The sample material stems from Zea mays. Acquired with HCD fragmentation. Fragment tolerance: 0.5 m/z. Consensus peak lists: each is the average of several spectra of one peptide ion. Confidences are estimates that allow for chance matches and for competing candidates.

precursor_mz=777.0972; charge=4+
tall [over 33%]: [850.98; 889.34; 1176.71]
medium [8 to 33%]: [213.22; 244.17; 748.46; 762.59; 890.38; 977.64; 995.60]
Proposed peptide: EVIVDPTPHEANN(+0.98)FPSTDNHEENEQNK
Estimated confidence: very weak
Not ruled out: EVIVDPTPHEAN(+0.98)NFPSTDNHEENEQNK (very weak); EVIVDPTPHEANNFPSTDN(+0.98)HEENEQNK (very weak); EVIVDPTPHEANNFPSTDNHEENEQN(+0.98)K (very weak)
These differ only in where the modification sits.
Peak annotations (best match):
  244.17 y2-NH3+
  762.59 y13-H2O++
  850.98 y22+++
  889.34 y23+++
  1176.71 y20++